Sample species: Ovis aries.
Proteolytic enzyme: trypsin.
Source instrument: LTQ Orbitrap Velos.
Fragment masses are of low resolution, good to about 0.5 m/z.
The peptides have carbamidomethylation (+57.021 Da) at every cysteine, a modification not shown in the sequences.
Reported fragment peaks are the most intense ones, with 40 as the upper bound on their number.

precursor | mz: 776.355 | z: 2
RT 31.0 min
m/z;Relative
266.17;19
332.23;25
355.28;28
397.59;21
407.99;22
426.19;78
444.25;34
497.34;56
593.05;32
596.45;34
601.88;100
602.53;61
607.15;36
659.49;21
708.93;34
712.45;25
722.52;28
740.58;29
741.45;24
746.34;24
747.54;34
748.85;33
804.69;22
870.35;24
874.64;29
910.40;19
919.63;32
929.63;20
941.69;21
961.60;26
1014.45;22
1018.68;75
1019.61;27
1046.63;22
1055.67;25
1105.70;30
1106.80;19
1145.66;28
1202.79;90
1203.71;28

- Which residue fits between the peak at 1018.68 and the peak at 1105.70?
  Measured gap 87.02 versus residue mass 87.03: a match to serine (S).

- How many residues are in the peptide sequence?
  A total of 15 residues.

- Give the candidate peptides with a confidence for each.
  FSDPSGSDYVAAAHK
Assignment confidence: 99%

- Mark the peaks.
  355.28 -> y3; 426.19 -> y4; 497.34 -> y5; 596.45 -> y6; 874.64 -> y8; 961.60 -> y9; 1018.68 -> y10; 1105.70 -> y11; 1202.79 -> y12; 601.88 -> y12^2+; 659.49 -> y13^2+; 1055.67 -> b10; 266.17 -> y2-H2O; 332.23 -> b3-H2O; 1019.61 -> y10 M+1; 1106.80 -> y11 M+1; 1203.71 -> y12 M+1

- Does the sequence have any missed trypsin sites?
  No, none.